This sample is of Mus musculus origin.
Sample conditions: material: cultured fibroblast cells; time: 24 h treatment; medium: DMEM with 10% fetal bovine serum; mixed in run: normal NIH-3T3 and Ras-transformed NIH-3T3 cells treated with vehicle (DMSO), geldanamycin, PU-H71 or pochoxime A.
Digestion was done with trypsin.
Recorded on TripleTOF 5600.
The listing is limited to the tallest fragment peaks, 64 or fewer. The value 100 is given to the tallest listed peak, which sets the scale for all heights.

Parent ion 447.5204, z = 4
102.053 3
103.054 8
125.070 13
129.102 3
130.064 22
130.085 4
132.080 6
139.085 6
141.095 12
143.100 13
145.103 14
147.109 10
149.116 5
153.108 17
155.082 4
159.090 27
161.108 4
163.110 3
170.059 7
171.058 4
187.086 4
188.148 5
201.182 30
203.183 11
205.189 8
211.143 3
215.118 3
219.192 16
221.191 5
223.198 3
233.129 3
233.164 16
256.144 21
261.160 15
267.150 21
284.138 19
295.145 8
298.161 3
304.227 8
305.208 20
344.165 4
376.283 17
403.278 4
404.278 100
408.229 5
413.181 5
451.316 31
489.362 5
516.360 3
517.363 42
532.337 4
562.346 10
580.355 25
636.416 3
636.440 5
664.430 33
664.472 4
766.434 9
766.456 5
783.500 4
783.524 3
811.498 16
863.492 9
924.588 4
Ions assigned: 451.316: y1 | 580.355: y2 | 766.434: y3 | 863.492: y4 | 404.278: b1 | 517.363: b2 | 664.430: b3 | 811.498: b4 | 924.588: b5 | 562.346: y2-H2O | 376.283: a1 | 489.362: a2 | 636.440: a3 | 783.500: a4 | 211.143: internal LP | 233.164: internal IF-CO | 256.144: internal PW-CO | 261.160: internal IF | 267.150: internal FF-CO | 284.138: internal PW | 295.145: internal FF | 408.229: internal IFF | 413.181: internal PWE | 102.053: immonium E | 159.090: immonium W
Likeliest peptide: [iTRAQ8plex]-VIFFLPWEK[iTRAQ8plex]
Probability: 99%
Monoisotopic mass: 1786.0643 Da
Backbone bonds with an ion: 8 of 8
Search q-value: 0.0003
Protein match: Glycerol-3-phosphate dehydrogenase, mitochondrial (Gpd2, Q64521)
Protein's organism: Mus musculus
Precursor neutral mass: 1786.052 Da
Stretches of unproven order: none